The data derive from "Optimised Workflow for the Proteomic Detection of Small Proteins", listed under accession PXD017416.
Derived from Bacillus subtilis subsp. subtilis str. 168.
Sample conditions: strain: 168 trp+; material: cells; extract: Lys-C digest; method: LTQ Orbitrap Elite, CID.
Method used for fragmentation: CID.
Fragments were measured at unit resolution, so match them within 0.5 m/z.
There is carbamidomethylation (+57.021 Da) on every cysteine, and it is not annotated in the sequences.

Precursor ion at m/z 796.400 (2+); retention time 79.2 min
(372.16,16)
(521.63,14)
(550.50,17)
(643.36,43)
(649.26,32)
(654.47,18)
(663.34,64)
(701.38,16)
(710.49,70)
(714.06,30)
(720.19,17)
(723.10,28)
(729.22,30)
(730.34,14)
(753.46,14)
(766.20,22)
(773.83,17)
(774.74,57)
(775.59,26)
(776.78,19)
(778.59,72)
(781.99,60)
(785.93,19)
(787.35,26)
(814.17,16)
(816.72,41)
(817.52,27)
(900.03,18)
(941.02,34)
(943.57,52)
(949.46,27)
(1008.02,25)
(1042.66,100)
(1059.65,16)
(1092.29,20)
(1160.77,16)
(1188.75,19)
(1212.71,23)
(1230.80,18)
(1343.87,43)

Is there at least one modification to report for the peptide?
Yes. To report: carbamylation on the N-terminus.

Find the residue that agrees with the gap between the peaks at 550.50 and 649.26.
The interval measures 98.76 and matches valine (V), residue mass 99.07.

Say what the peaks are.
y5+ (550.50), b6+ (643.36), y6+ (649.26), y15++ (710.49), b15++ (723.10), b10+ (943.57), y10+ (949.46), b11+ (1042.66), b13-H2O+ (1212.71), b13+ (1230.80), b14+ (1343.87)

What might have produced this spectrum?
{"[Carbamyl]-EGGRTVGSGVVSTITE": "85%", "anything else": "15%"}

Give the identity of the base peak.
The peak at m/z 1042.66 is b11+: the first 11 residues (EGGRTVGSGVV), charge 1+.

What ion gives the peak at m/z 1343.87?
mz=1343.87; ion=b14+; description=the first 14 residues (EGGRTVGSGVVSTI), charge 1+